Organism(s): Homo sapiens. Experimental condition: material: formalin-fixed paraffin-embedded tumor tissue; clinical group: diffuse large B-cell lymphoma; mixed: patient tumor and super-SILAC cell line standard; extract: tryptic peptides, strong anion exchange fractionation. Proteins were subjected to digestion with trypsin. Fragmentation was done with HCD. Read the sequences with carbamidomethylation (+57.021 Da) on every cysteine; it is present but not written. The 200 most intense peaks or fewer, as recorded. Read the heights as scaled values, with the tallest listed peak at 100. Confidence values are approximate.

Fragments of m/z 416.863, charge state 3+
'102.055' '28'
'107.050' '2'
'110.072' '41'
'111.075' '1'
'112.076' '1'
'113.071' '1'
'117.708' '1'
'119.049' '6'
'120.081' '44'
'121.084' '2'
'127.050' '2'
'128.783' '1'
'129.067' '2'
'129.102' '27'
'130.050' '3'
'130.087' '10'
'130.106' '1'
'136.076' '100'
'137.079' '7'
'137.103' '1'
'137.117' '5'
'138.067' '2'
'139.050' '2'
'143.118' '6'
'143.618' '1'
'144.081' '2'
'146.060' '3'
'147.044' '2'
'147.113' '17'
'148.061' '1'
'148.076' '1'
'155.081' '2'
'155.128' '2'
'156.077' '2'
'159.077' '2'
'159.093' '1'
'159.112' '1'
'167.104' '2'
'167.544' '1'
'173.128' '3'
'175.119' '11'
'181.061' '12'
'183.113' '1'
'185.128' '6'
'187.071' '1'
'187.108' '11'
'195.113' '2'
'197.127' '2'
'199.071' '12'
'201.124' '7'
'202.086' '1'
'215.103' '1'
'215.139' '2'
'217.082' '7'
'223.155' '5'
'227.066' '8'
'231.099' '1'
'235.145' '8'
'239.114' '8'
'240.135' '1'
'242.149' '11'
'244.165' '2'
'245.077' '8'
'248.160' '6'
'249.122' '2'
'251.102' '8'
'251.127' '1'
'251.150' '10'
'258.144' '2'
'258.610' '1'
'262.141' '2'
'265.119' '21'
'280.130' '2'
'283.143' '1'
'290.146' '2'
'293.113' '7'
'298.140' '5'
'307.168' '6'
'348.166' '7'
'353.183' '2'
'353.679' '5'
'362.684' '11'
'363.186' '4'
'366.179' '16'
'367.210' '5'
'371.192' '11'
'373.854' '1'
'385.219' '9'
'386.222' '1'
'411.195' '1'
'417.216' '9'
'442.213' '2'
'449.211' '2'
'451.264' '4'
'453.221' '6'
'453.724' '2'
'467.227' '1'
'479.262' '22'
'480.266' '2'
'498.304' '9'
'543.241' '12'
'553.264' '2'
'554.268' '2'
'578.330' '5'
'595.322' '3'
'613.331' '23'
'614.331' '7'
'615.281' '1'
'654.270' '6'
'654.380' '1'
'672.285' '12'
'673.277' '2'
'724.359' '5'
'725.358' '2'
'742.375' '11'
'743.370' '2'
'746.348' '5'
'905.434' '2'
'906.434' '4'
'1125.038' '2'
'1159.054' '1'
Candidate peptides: {"EDVYEN(deam)LHTK": 0.99}
Modifications: deamidation on N6 | Formula: C54H81N13O21 | Theoretical neutral mass: 1247.5670 Da | Intensity explained: 57% | Bond coverage: 8 of 9 | Protein: Tyrosine-protein phosphatase non-receptor type 6 (PTPN6, P29350) | Protein positions: 561-570
Matched peaks: 147.11 y1 +K, 248.16 y2 +T, 385.22 y3 +H, 498.30 y4 +L, 613.33 y5 +N(deam), 307.17 y5++, 742.38 y6 +E, 905.43 y7 +Y, 453.22 y7++, 245.08 b2 +ED, 129.10 y1-H2O, 130.09 y1-NH3, 367.21 y3-H2O, 595.32 y5-H2O, 724.36 y6-H2O, 362.68 y6-H2O++, 227.07 b2-H2O, 102.06 a1, 217.08 a2, 187.11 int(DV-CO), 215.10 int(DV), 223.16 int(LH-CO), 239.11 int(HT), 251.15 int(LH), 265.12 int(YE-CO), 293.11 int(YE), 366.18 int(N(deam)LH), 467.23 int(N(deam)LHT), 110.07 imm H, 136.08 imm Y, 111.08 imm H iso1, 130.11 y1-H2O iso1, 137.08 imm Y iso1, 363.19 y6-H2O++ iso1, 386.22 y3 iso1, 453.72 y7++ iso1, 614.33 y5 iso1, 725.36 y6-H2O iso1